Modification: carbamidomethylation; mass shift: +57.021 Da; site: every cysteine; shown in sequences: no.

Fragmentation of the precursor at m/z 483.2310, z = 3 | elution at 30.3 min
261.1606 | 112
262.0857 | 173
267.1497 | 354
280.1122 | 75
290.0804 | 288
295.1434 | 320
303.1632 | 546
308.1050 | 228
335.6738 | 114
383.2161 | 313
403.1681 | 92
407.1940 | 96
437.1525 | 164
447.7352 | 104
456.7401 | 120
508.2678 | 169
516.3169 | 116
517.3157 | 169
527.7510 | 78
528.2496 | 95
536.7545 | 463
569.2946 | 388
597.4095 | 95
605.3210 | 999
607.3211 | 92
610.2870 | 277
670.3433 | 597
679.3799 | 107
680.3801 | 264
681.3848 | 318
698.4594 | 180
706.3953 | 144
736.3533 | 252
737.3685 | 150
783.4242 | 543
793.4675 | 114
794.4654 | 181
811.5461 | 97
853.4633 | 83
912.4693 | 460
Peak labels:
335.6738: y5++
383.2161: y3+
403.1681: int. CEL
407.1940: y9+++
437.1525: int. FCE
447.7352: y7-H2O++
456.7401: y7++
527.7510: y8-H2O++
528.2496: y8-H2O++ M+1
536.7545: y8++
569.2946: y4+
610.2870: y9++
670.3433: y5+
783.4242: y6+
912.4693: y7+
Proposed peptide: DLFCELTWHAR
How sure: confident, 99%
Alternative assignments: none in contention
PTMs: only the fixed ones
Theoretical neutral mass: 1446.6714 Da
Mass error: -0.2 ppm
Explained intensity: 41%
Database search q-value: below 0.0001
Precursor neutral mass: 1446.671 Da
Order not shown by the fragments: D1-L2, H9-R11

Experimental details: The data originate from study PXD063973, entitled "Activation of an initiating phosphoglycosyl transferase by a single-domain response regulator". Organism: Myxococcus xanthus DK 1622. The sample: strain: DK1622 background; material: cells. The proteins had been digested by trypsin. Fragmentation was carried out by HCD, with Orbitrap Exploris 480 as the instrument.